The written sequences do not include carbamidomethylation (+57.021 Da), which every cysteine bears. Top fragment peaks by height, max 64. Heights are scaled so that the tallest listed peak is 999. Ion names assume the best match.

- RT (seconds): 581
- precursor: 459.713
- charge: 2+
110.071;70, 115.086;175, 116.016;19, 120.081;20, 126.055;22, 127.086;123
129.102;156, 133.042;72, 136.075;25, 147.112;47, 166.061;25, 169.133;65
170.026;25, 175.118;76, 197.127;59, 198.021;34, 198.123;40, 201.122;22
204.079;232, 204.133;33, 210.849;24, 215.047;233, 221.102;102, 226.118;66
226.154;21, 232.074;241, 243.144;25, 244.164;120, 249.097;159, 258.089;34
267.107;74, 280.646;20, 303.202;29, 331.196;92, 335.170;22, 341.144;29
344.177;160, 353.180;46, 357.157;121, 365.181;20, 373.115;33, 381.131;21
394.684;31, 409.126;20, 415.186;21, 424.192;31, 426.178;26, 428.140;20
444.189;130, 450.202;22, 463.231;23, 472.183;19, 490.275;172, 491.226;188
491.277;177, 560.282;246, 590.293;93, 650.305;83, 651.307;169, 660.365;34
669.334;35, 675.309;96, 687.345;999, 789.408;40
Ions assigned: y1 +K 147.11, y2 +P 244.16, y3 +S 331.20, y4 +C 491.23, y5 +V 590.29, y6 +P 687.35, y6^2 344.18, y7^2 +C 424.19, b2 +AC 232.07, y1-H2O 129.10, y2-H2O 226.15, y6-H2O 669.33, y6-H2O^2 335.17, y7-H2O^2 415.19, a2 204.08, CPV internal 357.16, PVCS internal 444.19, C(cam) immonium 133.04
Putative peptide: ACPVCSPK (prob. 0.99)
Calculated mass: 917.4099 Da
Share of listed intensity explained: 49%
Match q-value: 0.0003

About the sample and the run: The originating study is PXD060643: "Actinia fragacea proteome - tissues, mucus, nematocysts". Sample from Actinia fragacea. Sample details: extract: SDT buffer protein extract, trypsin digest. Protease: trypsin. Measurements were performed with Q Exactive HF as the instrument.